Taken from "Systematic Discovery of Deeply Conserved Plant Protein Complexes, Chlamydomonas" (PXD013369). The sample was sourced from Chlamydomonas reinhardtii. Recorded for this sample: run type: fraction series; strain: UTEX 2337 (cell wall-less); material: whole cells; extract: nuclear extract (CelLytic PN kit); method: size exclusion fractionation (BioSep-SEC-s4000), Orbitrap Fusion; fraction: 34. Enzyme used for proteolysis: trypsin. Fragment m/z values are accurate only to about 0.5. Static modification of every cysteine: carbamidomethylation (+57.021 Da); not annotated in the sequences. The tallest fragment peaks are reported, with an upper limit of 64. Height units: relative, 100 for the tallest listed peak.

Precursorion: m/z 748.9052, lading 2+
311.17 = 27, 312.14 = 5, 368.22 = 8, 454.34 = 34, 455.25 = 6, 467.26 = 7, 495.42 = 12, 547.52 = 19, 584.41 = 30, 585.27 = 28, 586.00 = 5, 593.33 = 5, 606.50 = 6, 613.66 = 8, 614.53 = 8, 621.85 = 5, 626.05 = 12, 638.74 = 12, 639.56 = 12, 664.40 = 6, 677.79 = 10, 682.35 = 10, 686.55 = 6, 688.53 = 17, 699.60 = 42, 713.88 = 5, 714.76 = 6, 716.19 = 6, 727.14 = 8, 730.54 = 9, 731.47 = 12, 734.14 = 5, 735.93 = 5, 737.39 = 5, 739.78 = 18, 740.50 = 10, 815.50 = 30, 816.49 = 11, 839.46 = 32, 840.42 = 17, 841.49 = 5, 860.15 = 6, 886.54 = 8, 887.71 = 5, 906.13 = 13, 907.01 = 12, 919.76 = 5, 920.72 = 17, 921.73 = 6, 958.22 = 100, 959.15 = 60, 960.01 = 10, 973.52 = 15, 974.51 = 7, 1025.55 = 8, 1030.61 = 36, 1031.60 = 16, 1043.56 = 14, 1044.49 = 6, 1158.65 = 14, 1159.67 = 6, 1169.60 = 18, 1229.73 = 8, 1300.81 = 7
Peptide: VPAAQGSAPYTPPIK (prob. 99%)
Modifications: none
Formula: C69H109N17O20
Theoretical neutral mass: 1495.8035 Da
Share of listed intensity explained: 38%
Observed mass: 1495.796 Da
Labelled peaks: 311.17 -> a4 | 454.34 -> y4 | 455.25 -> y4 13C | 467.26 -> b5 | 593.33 -> b7-H2O | 606.50 -> y12-H2O++ | 664.40 -> b8-H2O | 682.35 -> b8 | 699.60 -> y14++ | 739.78 -> precursor-H2O++ | 815.50 -> y7 | 816.49 -> y7 13C | 886.54 -> y8 | 887.71 -> y8 13C | 973.52 -> y9 | 974.51 -> y9 13C | 1025.55 -> b11-H2O | 1030.61 -> y10 | 1031.60 -> y10 13C | 1043.56 -> b11 | 1044.49 -> b11 13C | 1158.65 -> y11 | 1159.67 -> y11 13C | 1229.73 -> y12 | 1300.81 -> y13